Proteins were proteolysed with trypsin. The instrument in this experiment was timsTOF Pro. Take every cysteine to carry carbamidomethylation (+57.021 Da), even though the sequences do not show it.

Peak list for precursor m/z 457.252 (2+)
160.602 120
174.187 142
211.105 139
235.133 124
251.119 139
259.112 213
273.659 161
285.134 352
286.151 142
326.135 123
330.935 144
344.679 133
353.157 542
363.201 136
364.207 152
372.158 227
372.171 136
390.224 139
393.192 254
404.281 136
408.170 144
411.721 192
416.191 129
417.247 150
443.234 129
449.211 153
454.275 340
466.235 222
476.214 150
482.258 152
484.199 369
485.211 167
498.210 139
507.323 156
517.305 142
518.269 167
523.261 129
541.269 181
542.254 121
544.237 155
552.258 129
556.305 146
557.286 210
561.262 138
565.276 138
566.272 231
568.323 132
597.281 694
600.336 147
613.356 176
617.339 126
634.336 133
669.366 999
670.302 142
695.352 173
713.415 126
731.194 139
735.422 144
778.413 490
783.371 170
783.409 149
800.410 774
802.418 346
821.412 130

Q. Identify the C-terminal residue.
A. K, lysine.

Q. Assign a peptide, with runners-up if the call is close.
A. LMTNHLGK (prob. 0.99)

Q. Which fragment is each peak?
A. 454.275 y4, 568.323 y5, 669.366 y6, 800.410 y7, 597.281 b5, 783.371 y7-NH3, 353.157 TNH internal, 484.199 MTNH internal